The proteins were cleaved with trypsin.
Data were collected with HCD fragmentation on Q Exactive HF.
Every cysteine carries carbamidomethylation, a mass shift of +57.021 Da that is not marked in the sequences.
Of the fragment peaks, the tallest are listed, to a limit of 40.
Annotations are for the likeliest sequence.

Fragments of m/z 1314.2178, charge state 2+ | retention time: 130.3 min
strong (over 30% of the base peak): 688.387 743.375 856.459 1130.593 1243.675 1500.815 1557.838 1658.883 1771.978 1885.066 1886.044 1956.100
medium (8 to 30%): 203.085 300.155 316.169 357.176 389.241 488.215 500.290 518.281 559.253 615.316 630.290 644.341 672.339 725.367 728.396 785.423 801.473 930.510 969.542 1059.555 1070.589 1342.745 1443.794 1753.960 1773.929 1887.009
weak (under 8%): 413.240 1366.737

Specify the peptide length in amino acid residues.
Residues: 25.

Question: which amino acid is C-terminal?
K = lysine.

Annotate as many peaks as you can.
389.24: y3 +LEK
518.28: y4 +E
688.39: y6 +GL
801.47: y7 +I
930.51: y8 +E
1059.56: y9 +E
1130.59: y10 +A
1243.68: y11 +I
1342.75: y12 +V
1443.79: y13 +T
1500.82: y14 +G
1557.84: y15 +G
1658.88: y16 +T
1771.98: y17 +L
1885.07: y18 +I
1956.10: y19 +A
203.09: b2 +AM
316.17: b3 +L
559.25: b5 +QD
672.34: b6 +I
743.38: b7 +A
856.46: b8 +I
969.54: b9 +L
1070.59: b10 +T
1753.96: y17-H2O
725.37: b7-H2O
1366.74: b14-H2O
644.34: a6
300.16: int(DIA)
357.18: int(LQD)
413.24: int(DIAI)
488.22: int(MLQD)

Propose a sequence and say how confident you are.
AMLQDIAILTGGTVIAEEIGLELEK
Certainty: 0.99
Competing matches: none

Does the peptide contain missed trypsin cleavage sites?
None were missed.

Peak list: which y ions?
y3, y4, y6, y7, y8, y9, y10, y11, y12, y13, y14, y15, y16, y17, y18 and y19.